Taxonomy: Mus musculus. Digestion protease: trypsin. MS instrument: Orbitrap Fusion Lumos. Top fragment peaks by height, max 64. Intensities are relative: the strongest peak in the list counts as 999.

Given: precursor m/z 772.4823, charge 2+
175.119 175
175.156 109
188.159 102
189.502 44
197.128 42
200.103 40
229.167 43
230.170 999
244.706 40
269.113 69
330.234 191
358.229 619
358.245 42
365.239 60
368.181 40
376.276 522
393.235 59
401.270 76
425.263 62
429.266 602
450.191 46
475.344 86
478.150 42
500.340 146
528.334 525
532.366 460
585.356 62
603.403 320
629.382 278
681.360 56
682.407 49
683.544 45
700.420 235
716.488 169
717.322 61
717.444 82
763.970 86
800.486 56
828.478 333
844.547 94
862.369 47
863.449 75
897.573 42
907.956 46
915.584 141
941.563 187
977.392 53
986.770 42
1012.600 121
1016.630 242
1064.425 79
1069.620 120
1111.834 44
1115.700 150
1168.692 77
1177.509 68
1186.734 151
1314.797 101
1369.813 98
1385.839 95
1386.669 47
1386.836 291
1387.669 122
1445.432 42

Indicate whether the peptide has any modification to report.
Yes. Modification(s): a TMT 6/10/11-plex tag on the N-terminus and a TMT 6/10/11-plex tag on K11.

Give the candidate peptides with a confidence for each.
1) [TMT6plex]-QAVTAQLAGVK[TMT6plex] (0.99)

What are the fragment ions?
200.103 is internal AQ, 230.170 is whole tag, 330.234 is a1, 358.229 is b1, 376.276 is y1, 401.270 is a2, 429.266 is b2, 475.344 is y2, 500.340 is a3, 528.334 is b3, 532.366 is y3, 585.356 is y10-NH3 2+, 603.403 is y4, 629.382 is b4, 682.407 is b5-H2O, 700.420 is b5, 716.488 is y5, 763.970 is parent-NH3 2+, 800.486 is a6, 828.478 is b6, 844.547 is y6, 915.584 is y7, 941.563 is b7, 1012.600 is b8, 1016.630 is y8, 1069.620 is b9, 1115.700 is y9, 1168.692 is b10, 1186.734 is y10

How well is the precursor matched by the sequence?
By calculation the m/z is 772.4822, which means an error of +0.1 ppm.

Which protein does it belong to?
Tudor domain-containing protein 7 (Tdrd7, Q8K1H1), residues 1006 to 1016.

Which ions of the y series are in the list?
y1, y2, y3, y4, y5, y6, y7, y8, y9 and y10.

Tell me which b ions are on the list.
b1, b2, b3, b4, b5, b6, b7, b8, b9 and b10.